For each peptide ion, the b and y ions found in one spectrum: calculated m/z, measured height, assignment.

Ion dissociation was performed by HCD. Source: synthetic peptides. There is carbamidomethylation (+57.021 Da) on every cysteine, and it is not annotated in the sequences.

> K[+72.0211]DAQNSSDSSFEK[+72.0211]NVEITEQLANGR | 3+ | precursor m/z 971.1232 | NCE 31
175.1190 90 y1
232.1404 33 y2
316.1503 68 b2
346.1833 100 y3
394.2065 6 y7++
417.2205 52 y4
501.2724 8 y9++
515.2460 37 b4
615.3279 7 y11++
629.2889 31 b5
658.3631 37 y6
716.3210 42 b6
772.4073 8 y13++
787.4057 4 y7
803.3530 5 b7
888.4534 100 y8
891.3948 25 b15++
918.3799 31 b8
1001.5374 88 y9
1005.4120 17 b9
1130.5801 48 y10
1229.6484 15 y11
1248.0746 7 b21++
1343.6914 30 y12
1368.5551 10 b12

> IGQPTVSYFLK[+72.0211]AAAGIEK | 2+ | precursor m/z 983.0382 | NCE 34
147.1128 31 y1
171.1128 40 b2
276.1554 32 y2
299.1714 38 b3
389.2395 17 y3
446.2609 48 y4
517.2980 42 y5
588.3351 50 y6
659.3723 72 y7
683.3723 12 b7
845.4642 18 b16++
859.4883 51 y8
972.5724 50 y9
1119.6409 60 y10
1282.7042 37 y11
1369.7362 100 y12
1468.8046 21 y13
1569.8523 16 y14
1666.9050 41 y15

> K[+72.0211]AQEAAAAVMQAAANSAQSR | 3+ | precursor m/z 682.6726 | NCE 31
175.1190 48 y1
262.1510 7 y2
371.6901 25 b7++
407.2087 59 b8++
456.7429 45 b9++
461.2467 31 y4
522.2631 3 b10++
529.2617 11 b4
548.2787 23 y5
586.2924 12 b11++
600.2988 14 b5
621.8110 3 b12++
662.3217 75 y6
671.3359 24 b6
733.3588 56 y7
742.3730 38 b7
759.3781 2 y16++
793.3856 2 b16++
804.3959 100 y8
813.4101 91 b8
875.4330 99 y9
912.4785 49 b9
923.4472 3 y19++
1003.4915 34 y10
1043.5190 4 b10
1134.5320 28 y11
1242.6147 2 b12

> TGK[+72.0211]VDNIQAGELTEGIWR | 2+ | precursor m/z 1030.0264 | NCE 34
175.1190 35 y1
359.1925 100 b3
361.1983 20 y2
458.2609 13 b4
531.3038 36 y4
573.2878 14 b5
660.3464 8 y5
687.3308 9 b6
761.3940 20 y6
800.4149 12 b7
801.3995 5 y14++
874.4781 23 y7
1003.5208 9 y8
1060.5422 60 y9
1131.5793 68 y10
1259.6378 95 y11
1372.7219 22 y12
1486.7649 19 y13
1601.7919 37 y14
1700.8602 13 y15

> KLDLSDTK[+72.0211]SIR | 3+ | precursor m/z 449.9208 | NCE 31
175.1190 39 y1
188.1212 4 y3++
242.1863 5 b2
279.1683 2 b5++
288.1792 4 y4++
288.2030 16 y2
338.7030 12 y5++
357.2133 9 b3
375.2350 100 y3
387.2056 5 b7++
396.2165 2 y6++
439.7325 1 y7++
470.2973 8 b4
487.2637 1 b8++
557.3293 4 b5
575.3511 35 y4
672.3563 21 b6
676.3988 10 y5
773.4039 15 b7
791.4258 12 y6
878.4578 1 y7
973.5201 1 b8
1106.5688 1 y9

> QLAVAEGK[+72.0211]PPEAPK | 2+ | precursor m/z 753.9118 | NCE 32
147.1128 22 y1
242.1499 36 b2
244.1656 32 y2
313.1870 21 b3
315.2027 13 y3
412.2554 16 b4
419.7371 1 y7++
444.2453 2 y4
483.2926 3 b5
541.2980 6 y5
632.3326 2 b12++
633.3405 2 y12++
638.3508 100 y6
895.4883 30 y8
966.5255 1 b9
1024.5310 10 y9
1095.5681 32 y10
1194.6365 11 y11
1265.6736 7 y12

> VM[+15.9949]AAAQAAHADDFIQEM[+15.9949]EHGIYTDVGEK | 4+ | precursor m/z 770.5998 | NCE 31
147.1128 73 y1
247.1111 62 b2
276.1554 19 y2
318.1482 21 b3
333.1768 36 y3
432.2453 82 y4
434.2107 65 b9++
469.7293 10 b10++
584.7562 27 b12++
637.9646 8 y16+++
648.3199 3 y6
659.3181 18 b7
697.8165 6 y12++
700.3034 5 b19+++
778.8618 5 b15++
811.3832 26 y7
882.9091 4 y15++
897.7379 34 y24+++
921.4169 34 y25+++
945.0959 100 y26+++
956.4433 12 y16++
981.4221 6 b18++
981.4888 53 y9
994.1078 33 y27+++
1013.9568 34 y17++
1071.4702 33 y18++
1106.9888 30 y19++
1118.5476 5 y10
1168.5051 15 b12
1175.5182 8 y20++
1246.5554 3 y22++
1247.5902 6 y11
1315.5736 38 b13
1428.6576 7 b14
1523.6682 3 y13

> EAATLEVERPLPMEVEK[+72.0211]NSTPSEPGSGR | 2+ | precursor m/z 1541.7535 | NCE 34
175.1190 10 y1
473.2467 100 y5
786.3741 26 y8
887.4218 13 y9
999.5106 13 b9
1120.5524 34 y20++
1288.6128 11 y12
1566.7832 9 b14

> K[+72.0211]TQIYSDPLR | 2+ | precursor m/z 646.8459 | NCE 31
175.1190 46 y1
288.2030 3 y2
302.1711 40 b2
385.2558 100 y3
430.2296 30 b3
432.2347 1 y7++
496.2640 1 y8++
500.2827 8 y4
503.2480 1 b8++
543.3137 15 b4
587.3148 31 y5
706.3770 2 b5
750.3781 67 y6
793.4091 1 b6
863.4622 42 y7
908.4360 3 b7
991.5208 57 y8
1092.5684 30 y9

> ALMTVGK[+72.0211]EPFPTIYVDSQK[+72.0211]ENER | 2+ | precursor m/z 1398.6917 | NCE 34
175.1190 51 y1
185.1284 20 b2
316.1689 18 b3
417.2166 23 b4
418.2045 14 y3
547.2471 17 y4
747.3632 16 y5
962.4537 100 y7
1077.4807 26 y8
1176.5491 29 y9
1339.6124 49 y10
1452.6965 12 y11
1553.7441 10 y12
1650.7970 61 y13
1894.9181 69 y15

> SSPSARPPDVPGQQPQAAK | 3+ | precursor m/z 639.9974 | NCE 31
147.1128 30 y1
175.0713 34 b2
218.1499 4 y2
272.1241 7 b3
289.1870 15 y3
462.7485 100 y9++
512.2827 13 y10++
514.2984 55 y5
642.3569 1 y6
666.8489 10 y13++
744.8995 3 y14++
770.4155 6 y7
823.9341 33 y16++
827.4370 14 y8
872.4604 57 y17++
886.4398 6 b18++
895.4268 18 b9
924.4897 41 y9
994.4952 7 b10
1023.5582 6 y10
1332.6907 10 y13
1404.6866 2 b14

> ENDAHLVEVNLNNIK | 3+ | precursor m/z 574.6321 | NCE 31
147.1128 22 y1
244.0928 9 b2
260.1969 12 y2
284.1115 1 b5++
301.1870 6 y5++
340.6536 2 b6++
358.2085 3 y6++
374.2398 17 y3
454.7090 9 b8++
472.2640 6 y8++
488.2827 64 y4
561.2647 2 b10++
567.2158 13 b5
601.3668 48 y5
617.8068 1 b11++
646.8697 4 y11++
680.2998 14 b6
715.4097 100 y6
739.9017 2 y13++
779.3682 21 b7
788.3917 2 b14++
796.9232 2 y14++
814.4781 30 y7
908.4108 36 b8
943.5208 20 y8
1007.4792 11 b9
1042.5891 7 y9
1121.5222 3 b10
1155.6732 5 y10
1234.6062 1 b11
1363.7692 1 y12

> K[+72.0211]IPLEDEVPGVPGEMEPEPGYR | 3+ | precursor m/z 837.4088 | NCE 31
175.1190 76 y1
246.6319 6 y4++
314.2074 21 b2
338.1823 2 y2
411.2602 5 b3
492.2565 81 y4
524.3442 7 b4
631.2795 49 y11++
718.3519 100 y6
766.8958 3 b14++
832.4160 23 b15++
847.3945 28 y7
871.9064 6 y16++
897.4564 37 b7
945.4637 19 b17++
978.4349 27 y8
996.5248 27 b8
1150.5990 1 b10
1164.4990 25 y10
1249.6675 17 b11
1261.5518 68 y11
1514.6945 10 y14
1532.7843 10 b14